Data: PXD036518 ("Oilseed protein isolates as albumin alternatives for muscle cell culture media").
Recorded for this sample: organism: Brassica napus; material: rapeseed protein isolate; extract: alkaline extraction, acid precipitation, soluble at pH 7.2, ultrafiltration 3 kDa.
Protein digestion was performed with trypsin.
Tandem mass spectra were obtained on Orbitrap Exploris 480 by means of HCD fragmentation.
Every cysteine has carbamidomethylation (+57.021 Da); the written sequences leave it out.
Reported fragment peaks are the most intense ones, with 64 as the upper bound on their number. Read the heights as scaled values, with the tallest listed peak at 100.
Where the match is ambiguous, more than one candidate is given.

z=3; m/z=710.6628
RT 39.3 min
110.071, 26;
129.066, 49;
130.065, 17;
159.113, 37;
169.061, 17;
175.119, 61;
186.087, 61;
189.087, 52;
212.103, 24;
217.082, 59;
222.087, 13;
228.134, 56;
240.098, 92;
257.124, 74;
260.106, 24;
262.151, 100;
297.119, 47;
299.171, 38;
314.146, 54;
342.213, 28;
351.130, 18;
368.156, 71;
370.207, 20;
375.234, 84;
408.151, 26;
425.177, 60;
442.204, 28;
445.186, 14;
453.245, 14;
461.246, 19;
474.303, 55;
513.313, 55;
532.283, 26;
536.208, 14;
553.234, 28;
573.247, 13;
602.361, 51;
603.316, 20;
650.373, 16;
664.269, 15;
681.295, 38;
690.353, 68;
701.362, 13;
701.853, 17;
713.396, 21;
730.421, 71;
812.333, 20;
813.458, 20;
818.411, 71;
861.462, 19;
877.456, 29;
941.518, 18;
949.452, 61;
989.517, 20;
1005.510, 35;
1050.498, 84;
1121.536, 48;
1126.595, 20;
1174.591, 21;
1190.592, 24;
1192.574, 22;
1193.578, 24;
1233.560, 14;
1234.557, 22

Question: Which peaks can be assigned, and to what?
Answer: 262.151 y2+; 240.098 b2+; 375.234 y3+; 368.156 b3+; 730.421 y6+; 175.119 y1+; 425.177 b4+; 474.303 y4+; 314.146 int(QQG); 602.361 y5+; 681.295 b6+; 1005.510 y8+; 877.456 y7+; 553.234 b5+; 442.204 int(QQGQ); 408.151 b4-NH3+; 1190.592 y10+; 212.103 a2+; 713.396 y6-NH3+; 1126.595 y10-CH4SO+; 812.333 b7+; 813.458 y7-CH4SO+; 941.518 y8-CH4SO+; 351.130 b3-NH3+; 664.269 b6-NH3+; 445.186 int(GQQM); 536.208 b5-NH3+; 222.087 b2-H2O+

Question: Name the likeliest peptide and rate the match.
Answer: (pyro)-QQQGQQMQGQQM(ox)QQVISR (95%)

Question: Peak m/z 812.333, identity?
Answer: Assignment for m/z 812.333: b7+, i.e. the first 7 residues (QQQGQQM), charge 1+.

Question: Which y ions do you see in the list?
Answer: y1, y2, y3, y4, y5, y6, y7, y8 and y10.